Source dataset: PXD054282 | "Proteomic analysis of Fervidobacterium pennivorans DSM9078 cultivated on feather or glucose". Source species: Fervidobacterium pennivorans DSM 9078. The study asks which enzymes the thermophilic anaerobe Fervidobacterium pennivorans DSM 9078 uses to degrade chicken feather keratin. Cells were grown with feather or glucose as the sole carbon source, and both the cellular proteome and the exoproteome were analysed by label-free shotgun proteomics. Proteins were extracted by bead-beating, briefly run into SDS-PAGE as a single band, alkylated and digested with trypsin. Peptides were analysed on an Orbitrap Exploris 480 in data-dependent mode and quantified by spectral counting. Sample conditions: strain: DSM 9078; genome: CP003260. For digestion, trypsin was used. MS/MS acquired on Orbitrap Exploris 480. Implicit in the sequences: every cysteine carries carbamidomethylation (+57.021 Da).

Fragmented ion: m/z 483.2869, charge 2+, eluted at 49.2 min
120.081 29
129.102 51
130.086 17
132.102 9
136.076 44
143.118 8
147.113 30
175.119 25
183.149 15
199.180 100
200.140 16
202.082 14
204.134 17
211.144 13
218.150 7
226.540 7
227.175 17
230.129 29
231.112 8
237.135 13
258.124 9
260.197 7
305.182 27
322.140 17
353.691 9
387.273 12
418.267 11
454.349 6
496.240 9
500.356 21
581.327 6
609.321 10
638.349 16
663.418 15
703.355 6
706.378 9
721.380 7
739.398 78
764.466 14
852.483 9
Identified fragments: 147.113 [y1 +K] | 218.150 [y2 +A] | 305.182 [y3 +S] | 418.267 [y4 +L] | 581.327 [y5 +Y] | 638.349 [y6 +G] | 739.398 [y7 +T] | 852.483 [y8 +I] | 227.175 [b2 +LI] | 129.102 [y1-H2O] | 130.086 [y1-NH3] | 200.140 [y2-H2O] | 721.380 [y7-H2O] | 199.180 [a2] | 322.140 [int(TGY)] | 136.076 [immonium Y]
Ranking:
- LITGYLSAK - 99%
Modified residues: none
Error: -0.1 ppm
Matched intensity: 59%
Bond coverage: 8 of 8
Source protein: NADH:ubiquinone oxidoreductase 20 kD subunit family protein (Ferpe_2013, H9UEW7)
Position in protein: 64-72
Taxon: Fervidobacterium pennivorans
Neutral mass: 964.559 Da
Specificity: one end was not made by the enzyme
Order taken from the database: none